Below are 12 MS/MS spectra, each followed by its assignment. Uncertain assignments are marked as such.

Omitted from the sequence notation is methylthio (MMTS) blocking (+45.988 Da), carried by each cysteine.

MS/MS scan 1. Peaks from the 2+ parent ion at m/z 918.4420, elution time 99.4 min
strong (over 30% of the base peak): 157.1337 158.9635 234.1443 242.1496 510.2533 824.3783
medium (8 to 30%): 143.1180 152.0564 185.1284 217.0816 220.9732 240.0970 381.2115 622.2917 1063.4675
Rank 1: ALGLDTGQQQDAQEFSK
Assignment confidence: fairly confident
Modifications: none; Calculated mass: 1834.8697 Da; Intensity explained: 74%; Observed mass: 1834.869 Da; Residues whose order the peaks leave open: A1-L2, L4-Q10, D11-Q13, S16-K17
Peaks accounted for: 234.1443 is y2 | 381.2115 is y3 | 510.2533 is y4 | 824.3783 is y7 | 185.1284 is b2 | 242.1496 is b3 | 1063.4675 is y9-NH3 | 157.1337 is a2 | 217.0816 is internal-DT

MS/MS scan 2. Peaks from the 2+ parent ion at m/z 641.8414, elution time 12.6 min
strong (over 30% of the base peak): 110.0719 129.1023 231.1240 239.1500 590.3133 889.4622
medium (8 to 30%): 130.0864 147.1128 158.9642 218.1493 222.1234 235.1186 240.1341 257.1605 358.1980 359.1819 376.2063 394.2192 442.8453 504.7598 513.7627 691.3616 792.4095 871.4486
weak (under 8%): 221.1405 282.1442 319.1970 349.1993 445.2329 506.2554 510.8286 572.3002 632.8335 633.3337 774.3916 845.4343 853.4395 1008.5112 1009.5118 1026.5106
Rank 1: KQHQSDVEALK
Assignment confidence: fairly confident
Modifications: none; Calculated mass: 1281.6677 Da; Intensity explained: 55%; Observed mass: 1281.668 Da; Residues whose order the peaks leave open: K1-Q2, Q4-L10
Peaks accounted for: 147.1128 is y1 | 889.4622 is y8 | 445.2329 is y8^2 | 1026.5106 is y9 | 513.7627 is y9^2 | 257.1605 is b2 | 394.2192 is b3 | 129.1023 is y1-H2O | 130.0864 is y1-NH3 | 871.4486 is y8-H2O | 1008.5112 is y9-H2O | 504.7598 is y9-H2O^2 | 239.1500 is b2-H2O | 240.1341 is b2-NH3 | 376.2063 is b3-H2O | 632.8335 is precursor-H2O^2 | 633.3337 is precursor-NH3^2 | 110.0719 is immonium H | 1009.5118 is y9-H2O 13C

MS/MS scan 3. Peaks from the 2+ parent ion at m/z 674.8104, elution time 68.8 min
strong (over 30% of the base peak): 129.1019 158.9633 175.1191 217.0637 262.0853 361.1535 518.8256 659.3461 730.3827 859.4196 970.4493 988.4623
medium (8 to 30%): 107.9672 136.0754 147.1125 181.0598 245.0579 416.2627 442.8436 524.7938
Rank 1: M(ox)NVEEAGGEALGR
Assignment confidence: confident
Modifications: oxidation on M1; Calculated mass: 1347.6089 Da; Intensity explained: 65%; Observed mass: 1347.606 Da; Residues whose order the peaks leave open: M1-N2, G7-E9, A10-G12
Peaks accounted for: 175.1191 is y1 | 416.2627 is y4 | 659.3461 is y7 | 730.3827 is y8 | 859.4196 is y9 | 988.4623 is y10 | 262.0853 is b2 | 361.1535 is b3 | 970.4493 is y10-H2O | 245.0579 is b2-NH3

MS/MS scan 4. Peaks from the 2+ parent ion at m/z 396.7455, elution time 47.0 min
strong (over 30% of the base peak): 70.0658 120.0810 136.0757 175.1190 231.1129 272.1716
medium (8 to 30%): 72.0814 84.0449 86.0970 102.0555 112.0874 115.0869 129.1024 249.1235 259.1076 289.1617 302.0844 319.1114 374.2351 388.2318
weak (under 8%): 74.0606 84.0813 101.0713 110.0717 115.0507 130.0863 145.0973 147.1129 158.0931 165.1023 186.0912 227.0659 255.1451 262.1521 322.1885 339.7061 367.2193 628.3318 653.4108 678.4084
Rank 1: RPPLPGR
Assignment confidence: tentative
Observed mass: 791.476 Da
Peaks accounted for: 175.1190 is y1 | 158.0931 is y1-NH3 | 272.1716 is b5-H2O^2 | 388.2318 is precursor-NH3^2 | 70.0658 is immonium P | 86.0970 is immonium L/I | 112.0874 is immonium R-NH3

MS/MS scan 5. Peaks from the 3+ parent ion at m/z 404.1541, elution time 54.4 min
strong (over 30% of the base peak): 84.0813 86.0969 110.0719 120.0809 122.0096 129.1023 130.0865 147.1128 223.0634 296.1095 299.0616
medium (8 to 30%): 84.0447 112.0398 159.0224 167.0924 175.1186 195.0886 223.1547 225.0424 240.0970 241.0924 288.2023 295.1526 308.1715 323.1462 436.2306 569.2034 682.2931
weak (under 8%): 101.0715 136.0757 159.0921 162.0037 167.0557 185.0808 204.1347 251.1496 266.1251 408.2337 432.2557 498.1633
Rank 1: CGGAGHIASDCK
Assignment confidence: fairly confident
Modifications: only the fixed ones; Calculated mass: 1209.4399 Da; Intensity explained: 52%; Observed mass: 1209.440 Da; Residues whose order the peaks leave open: C1-H6, S9-D10
Peaks accounted for: 147.1128 is y1 | 296.1095 is y2 | 498.1633 is y4 | 569.2034 is y5 | 682.2931 is y6 | 129.1023 is y1-H2O | 130.0865 is y1-NH3 | 122.0096 is a1 | 266.1251 is internal-AGH | 308.1715 is internal-GHI | 323.1462 is internal-GAGH | 84.0813 is immonium K-NH3 | 86.0969 is immonium L/I | 110.0719 is immonium H

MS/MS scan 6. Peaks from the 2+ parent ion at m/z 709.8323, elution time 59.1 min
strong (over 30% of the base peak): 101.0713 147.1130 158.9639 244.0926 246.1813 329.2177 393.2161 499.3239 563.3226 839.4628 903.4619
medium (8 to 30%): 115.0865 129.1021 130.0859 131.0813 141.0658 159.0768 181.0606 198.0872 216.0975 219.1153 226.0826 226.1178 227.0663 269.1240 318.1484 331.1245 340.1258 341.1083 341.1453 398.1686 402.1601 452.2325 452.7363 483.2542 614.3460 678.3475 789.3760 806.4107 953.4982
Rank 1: ASQDNPQDGIM(ox)VK
Assignment confidence: confident
Modifications: oxidation on M11; Calculated mass: 1417.6507 Da; Intensity explained: 71%; Observed mass: 1417.650 Da; Residues whose order the peaks leave open: A1-S2, Q3-D4, G9-I10
Peaks accounted for: 147.1130 is y1 | 246.1813 is y2 | 393.2161 is y3 | 563.3226 is y5 | 678.3475 is y6 | 806.4107 is y7 | 903.4619 is y8 | 452.2325 is y8^2 | 159.0768 is b2 | 402.1601 is b4 | 129.1021 is y1-H2O | 130.0859 is y1-NH3 | 329.2177 is y3-CH4SO | 499.3239 is y5-CH4SO | 789.3760 is y7-NH3 | 839.4628 is y8-CH4SO | 141.0658 is b2-H2O | 269.1240 is b3-H2O | 131.0813 is a2 | 318.1484 is internal-GIM(ox) | 331.1245 is internal-SQD | 341.1453 is internal-PQD | 398.1686 is internal-PQDG | 101.0713 is immonium Q | 452.7363 is y8^2 13C

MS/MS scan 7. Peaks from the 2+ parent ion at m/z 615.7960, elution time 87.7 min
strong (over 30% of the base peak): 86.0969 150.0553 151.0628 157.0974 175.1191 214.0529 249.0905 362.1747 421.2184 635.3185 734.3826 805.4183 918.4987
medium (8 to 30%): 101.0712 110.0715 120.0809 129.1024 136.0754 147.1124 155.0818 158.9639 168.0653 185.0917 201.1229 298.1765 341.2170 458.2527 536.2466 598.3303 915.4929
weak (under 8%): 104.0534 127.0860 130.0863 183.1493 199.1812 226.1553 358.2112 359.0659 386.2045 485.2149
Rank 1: TM(ox)LAVVDYM(ox)R
Assignment confidence: fairly confident
Modifications: oxidation on M2 and oxidation on M9; Calculated mass: 1229.5784 Da; Intensity explained: 53%; Observed mass: 1229.577 Da; Residues whose order the peaks leave open: T1-M2, A4-D7, Y8-M9
Peaks accounted for: 175.1191 is y1 | 485.2149 is y3 | 249.0905 is b2 | 362.1747 is b3 | 421.2184 is y3-CH4SO | 536.2466 is y4-CH4SO | 635.3185 is y5-CH4SO | 734.3826 is y6-CH4SO | 805.4183 is y7-CH4SO | 918.4987 is y8-CH4SO | 185.0917 is b2-CH4SO | 298.1765 is b3-CH4SO | 86.0969 is immonium L/I | 104.0534 is immonium M | 136.0754 is immonium Y

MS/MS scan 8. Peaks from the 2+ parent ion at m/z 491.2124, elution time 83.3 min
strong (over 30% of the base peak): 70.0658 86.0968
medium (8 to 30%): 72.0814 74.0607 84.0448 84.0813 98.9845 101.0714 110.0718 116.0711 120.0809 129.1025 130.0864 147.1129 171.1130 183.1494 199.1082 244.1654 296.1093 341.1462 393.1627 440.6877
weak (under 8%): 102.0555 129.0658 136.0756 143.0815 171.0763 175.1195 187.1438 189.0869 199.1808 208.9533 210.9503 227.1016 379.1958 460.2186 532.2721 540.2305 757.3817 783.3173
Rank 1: TPENFPCK
Assignment confidence: confident
Modifications: only the fixed ones; Calculated mass: 980.4096 Da; Intensity explained: 62%; Observed mass: 980.410 Da; Residues whose order the peaks leave open: E3-N4
Peaks accounted for: 147.1129 is y1 | 296.1093 is y2 | 393.1627 is y3 | 540.2305 is y4 | 783.3173 is y6 | 440.6877 is y7^2 | 199.1082 is b2 | 129.1025 is y1-H2O | 130.0864 is y1-NH3 | 74.0607 is a1 | 171.1130 is a2 | 227.1016 is internal-PE | 341.1462 is internal-PEN | 70.0658 is immonium P | 84.0448 is immonium E-H2O | 84.0813 is immonium K-NH3 | 102.0555 is immonium E | 120.0809 is immonium F

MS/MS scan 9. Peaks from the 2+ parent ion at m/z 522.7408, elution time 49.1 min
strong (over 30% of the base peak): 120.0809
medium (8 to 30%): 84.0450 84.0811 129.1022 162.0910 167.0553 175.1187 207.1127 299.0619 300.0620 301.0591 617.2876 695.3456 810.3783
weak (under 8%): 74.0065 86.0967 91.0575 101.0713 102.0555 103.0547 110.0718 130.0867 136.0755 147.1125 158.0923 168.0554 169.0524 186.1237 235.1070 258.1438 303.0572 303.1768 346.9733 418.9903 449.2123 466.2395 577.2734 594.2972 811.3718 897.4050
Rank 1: FSDTQYQR
Assignment confidence: confident
Modifications: none; Calculated mass: 1043.4672 Da; Intensity explained: 53%; Observed mass: 1043.467 Da; Residues whose order the peaks leave open: none
Peaks accounted for: 175.1187 is y1 | 303.1768 is y2 | 466.2395 is y3 | 594.2972 is y4 | 695.3456 is y5 | 810.3783 is y6 | 897.4050 is y7 | 235.1070 is b2 | 158.0923 is y1-NH3 | 577.2734 is y4-NH3 | 207.1127 is a2 | 84.0450 is immonium Q-NH3 | 101.0713 is immonium Q | 120.0809 is immonium F | 136.0755 is immonium Y

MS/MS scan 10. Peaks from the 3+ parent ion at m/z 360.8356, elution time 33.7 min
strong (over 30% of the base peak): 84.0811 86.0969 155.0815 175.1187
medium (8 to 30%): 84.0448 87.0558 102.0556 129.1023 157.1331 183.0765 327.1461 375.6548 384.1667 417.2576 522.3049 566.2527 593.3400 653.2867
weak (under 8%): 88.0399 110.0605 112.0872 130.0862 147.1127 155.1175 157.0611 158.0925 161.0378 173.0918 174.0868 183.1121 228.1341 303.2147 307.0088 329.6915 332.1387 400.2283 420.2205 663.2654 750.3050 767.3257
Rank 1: EALNSCNKR
Assignment confidence: confident
Modifications: only the fixed ones; Calculated mass: 1079.4852 Da; Intensity explained: 66%; Observed mass: 1079.485 Da; Residues whose order the peaks leave open: E1-L3
Peaks accounted for: 175.1187 is y1 | 303.2147 is y2 | 417.2576 is y3 | 566.2527 is y4 | 653.2867 is y5 | 327.1461 is y5^2 | 767.3257 is y6 | 384.1667 is y6^2 | 158.0925 is y1-NH3 | 400.2283 is y3-NH3 | 750.3050 is y6-NH3 | 375.6548 is y6-NH3^2 | 183.0765 is b2-H2O | 102.0556 is a1 | 173.0918 is a2 | 228.1341 is internal-LN | 84.0448 is immonium E-H2O | 84.0811 is immonium K-NH3 | 86.0969 is immonium L/I | 87.0558 is immonium N | 112.0872 is immonium R-NH3

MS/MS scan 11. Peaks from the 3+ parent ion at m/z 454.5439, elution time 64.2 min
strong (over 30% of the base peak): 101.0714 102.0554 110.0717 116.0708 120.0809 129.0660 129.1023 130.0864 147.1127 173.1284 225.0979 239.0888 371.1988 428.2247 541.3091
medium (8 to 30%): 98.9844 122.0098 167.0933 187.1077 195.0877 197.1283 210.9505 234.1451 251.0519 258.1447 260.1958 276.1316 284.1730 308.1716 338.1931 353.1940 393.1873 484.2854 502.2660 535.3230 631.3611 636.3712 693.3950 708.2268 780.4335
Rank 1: KGDECELLGHSK
Assignment confidence: confident
Modifications: only the fixed ones; Calculated mass: 1360.6115 Da; Intensity explained: 35%; Observed mass: 1360.610 Da; Residues whose order the peaks leave open: K1-E6, G9-H10
Peaks accounted for: 147.1127 is y1 | 234.1451 is y2 | 428.2247 is y4 | 541.3091 is y5 | 708.2268 is b6 | 129.1023 is y1-H2O | 130.0864 is y1-NH3 | 353.1940 is y3-H2O | 308.1716 is internal-LGH | 102.0554 is immonium E | 110.0717 is immonium H

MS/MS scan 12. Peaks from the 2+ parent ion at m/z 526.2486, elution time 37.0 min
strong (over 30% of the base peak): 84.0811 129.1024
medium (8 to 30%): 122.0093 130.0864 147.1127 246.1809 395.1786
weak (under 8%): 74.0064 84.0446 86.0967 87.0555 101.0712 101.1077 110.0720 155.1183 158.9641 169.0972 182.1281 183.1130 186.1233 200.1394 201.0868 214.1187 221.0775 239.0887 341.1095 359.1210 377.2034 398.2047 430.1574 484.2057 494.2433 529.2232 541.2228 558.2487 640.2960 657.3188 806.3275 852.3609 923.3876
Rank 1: KAEDNVCVK
Assignment confidence: confident
Modifications: only the fixed ones; Calculated mass: 1050.4838 Da; Intensity explained: 82%; Observed mass: 1050.483 Da; Residues whose order the peaks leave open: E3-N5
Peaks accounted for: 147.1127 is y1 | 246.1809 is y2 | 395.1786 is y3 | 494.2433 is y4 | 852.3609 is y7 | 923.3876 is y8 | 200.1394 is b2 | 558.2487 is b5 | 657.3188 is b6 | 806.3275 is b7 | 129.1024 is y1-H2O | 130.0864 is y1-NH3 | 182.1281 is b2-H2O | 183.1130 is b2-NH3 | 541.2228 is b5-NH3 | 640.2960 is b6-NH3 | 101.1077 is a1 | 341.1095 is internal-EDN-H2O | 359.1210 is internal-EDN | 430.1574 is internal-AEDN | 84.0446 is immonium E-H2O | 84.0811 is immonium K-NH3 | 87.0555 is immonium N

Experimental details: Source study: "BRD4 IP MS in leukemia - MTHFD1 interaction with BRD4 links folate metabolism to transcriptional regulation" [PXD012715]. Origin (species): Homo sapiens. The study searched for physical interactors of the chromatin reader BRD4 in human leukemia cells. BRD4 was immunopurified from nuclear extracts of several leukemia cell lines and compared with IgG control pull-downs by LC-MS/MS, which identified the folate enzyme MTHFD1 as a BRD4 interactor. Sample conditions: material: nuclear extract of leukemia cells; treatment: anti-BRD4 pull-down; extract: BRD4 immunopurification, on-bead digest. The peptides result from digestion with trypsin. Instrument used: Q Exactive. Fragmentation used: HCD.